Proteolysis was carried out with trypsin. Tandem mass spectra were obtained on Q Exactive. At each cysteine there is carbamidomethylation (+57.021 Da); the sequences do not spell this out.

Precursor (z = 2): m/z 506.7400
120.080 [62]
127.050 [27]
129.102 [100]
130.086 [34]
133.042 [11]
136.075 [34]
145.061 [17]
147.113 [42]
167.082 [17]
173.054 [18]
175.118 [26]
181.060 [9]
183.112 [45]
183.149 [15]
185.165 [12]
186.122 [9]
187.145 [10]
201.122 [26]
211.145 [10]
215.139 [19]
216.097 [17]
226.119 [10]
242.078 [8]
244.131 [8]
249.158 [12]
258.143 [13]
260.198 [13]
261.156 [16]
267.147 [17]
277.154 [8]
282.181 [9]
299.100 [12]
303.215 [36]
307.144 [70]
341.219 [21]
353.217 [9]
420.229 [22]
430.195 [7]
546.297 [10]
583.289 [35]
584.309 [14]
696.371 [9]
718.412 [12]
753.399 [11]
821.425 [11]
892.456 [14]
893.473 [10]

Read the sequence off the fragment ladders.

Neutral mass 1011.465 Da (precursor m/z 506.7400, 2+).

y series, read from the C-terminus, beginning at water plus a proton (19.018):
y1 147.113: +128.095 = K
y2 307.144: +160.031 = C(+57.02)
y3 420.229: +113.085 = L/I
y4 583.289: +163.060 = Y
y5 696.371: +113.082 = L/I
y6 753.399: +57.028 = G
Subtract the last y ion from the whole peptide (MH+): 259.07 = an open gap

Stepping through the b ions from the N-terminus, beginning from a proton (1.007):
b2 173.054: +172.047 = perhaps D + G (order unknown)
b 430.195: +257.141 = perhaps E + K, or R + T (order unknown)

Across the two ladders, b 173.054 to the complement of y 753.399: 87.03 = S

Combined: [172.047]SGLYLCK. These steps give only the mass of each gap. Each L may be isoleucine.

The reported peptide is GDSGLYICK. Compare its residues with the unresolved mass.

GD accounts for the 172.047 gap (calc. 172.048).
Calculated mass 1011.470 Da; observed 1011.465 Da.

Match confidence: near certain
Labelled peaks: 129.102 (y1-H2O) | 307.144 (y2) | 147.113 (y1) | 583.289 (y4) | 130.086 (y1-NH3) | 136.075 (immonium Y) | 420.229 (y3) | 173.054 (b2) | 145.061 (a2) | 258.143 (internal-SGL) | 299.100 (b4-H2O) | 133.042 (immonium C(cam)) | 753.399 (y6) | 696.371 (y5) | 242.078 (b3-H2O) | 430.195 (b5)